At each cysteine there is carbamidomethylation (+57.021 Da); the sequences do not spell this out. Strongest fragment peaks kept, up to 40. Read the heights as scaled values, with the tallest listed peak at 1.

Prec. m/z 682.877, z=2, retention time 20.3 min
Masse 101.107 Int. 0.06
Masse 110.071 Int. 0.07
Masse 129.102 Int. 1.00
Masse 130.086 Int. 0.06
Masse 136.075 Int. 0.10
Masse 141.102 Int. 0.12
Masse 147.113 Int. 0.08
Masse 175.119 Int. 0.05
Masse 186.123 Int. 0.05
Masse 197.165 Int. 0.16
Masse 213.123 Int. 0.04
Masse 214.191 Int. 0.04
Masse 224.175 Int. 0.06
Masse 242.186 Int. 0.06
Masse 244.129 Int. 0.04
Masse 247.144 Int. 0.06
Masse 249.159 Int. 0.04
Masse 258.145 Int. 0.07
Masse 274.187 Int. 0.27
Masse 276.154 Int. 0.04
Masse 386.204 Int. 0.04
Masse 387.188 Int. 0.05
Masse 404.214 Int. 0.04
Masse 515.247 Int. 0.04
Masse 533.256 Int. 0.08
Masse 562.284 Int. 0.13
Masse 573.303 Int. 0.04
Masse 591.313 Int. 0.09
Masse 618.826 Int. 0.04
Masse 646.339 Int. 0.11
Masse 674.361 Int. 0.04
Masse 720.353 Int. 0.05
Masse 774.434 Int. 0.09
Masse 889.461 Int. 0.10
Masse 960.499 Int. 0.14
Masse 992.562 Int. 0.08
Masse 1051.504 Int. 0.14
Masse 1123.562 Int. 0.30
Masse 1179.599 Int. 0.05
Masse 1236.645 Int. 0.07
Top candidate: KIYADKLEQEK
Match probability: 0.99
Could also be: none
PTMs: none | Theoretical neutral mass: 1363.7347 Da | Share of listed intensity explained: 72% | Protein's organism: Escherichia coli | Precursor neutral mass: 1363.739 Da | Order taken from the database: none
Ion assignments:
| m/z | ion |
|---|---|
| 101.107 | a1 |
| 129.102 | y1-H2O |
| 130.086 | y1-NH3 |
| 136.075 | imm Y |
| 147.113 | y1 |
| 214.191 | a2 |
| 224.175 | b2-H2O |
| 242.186 | b2 |
| 244.129 | DK internal |
| 258.145 | y2-H2O |
| 276.154 | y2 |
| 386.204 | y3-H2O |
| 387.188 | y3-NH3 |
| 404.214 | y3 |
| 515.247 | y4-H2O |
| 533.256 | y4 |
| 562.284 | y9²⁺ |
| 573.303 | b5-H2O |
| 591.313 | b5 |
| 618.826 | y10²⁺ |
| 646.339 | y5 |
| 674.361 | prec-NH3²⁺ |
| 774.434 | y6 |
| 889.461 | y7 |
| 960.499 | y8 |
| 1123.562 | y9 |
| 1236.645 | y10 |

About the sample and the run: The sample analysed here came from Escherichia coli. Enzyme used for proteolysis: trypsin. Data were collected with HCD fragmentation on Q Exactive.